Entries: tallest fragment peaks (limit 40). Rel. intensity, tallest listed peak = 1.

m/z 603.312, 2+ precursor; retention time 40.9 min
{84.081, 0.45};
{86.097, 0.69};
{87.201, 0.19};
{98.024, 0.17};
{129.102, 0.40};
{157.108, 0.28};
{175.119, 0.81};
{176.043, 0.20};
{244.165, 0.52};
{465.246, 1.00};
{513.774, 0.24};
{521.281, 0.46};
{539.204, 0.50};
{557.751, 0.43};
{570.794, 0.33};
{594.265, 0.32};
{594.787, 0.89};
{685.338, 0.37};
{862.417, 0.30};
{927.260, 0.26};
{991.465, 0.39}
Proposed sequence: RHLYDAFQR - 0.90
Modifications: none; Organism: Bacillus atrophaeus; Measured neutral mass: 1204.609 Da; Residues whose order the peaks leave open: R1-D5, A6-Q8
Fragment matches: 86.10 immonium L/I, 157.11 y1-H2O, 175.12 y1, 521.28 y4, 685.34 b5

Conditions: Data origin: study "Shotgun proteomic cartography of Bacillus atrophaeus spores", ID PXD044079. Derived from Bacillus atrophaeus ATCC 9372. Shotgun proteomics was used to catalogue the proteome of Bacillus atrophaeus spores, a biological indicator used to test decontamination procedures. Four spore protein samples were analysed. The sample was digested using trypsin. Mass spectrometer: Q Exactive HF.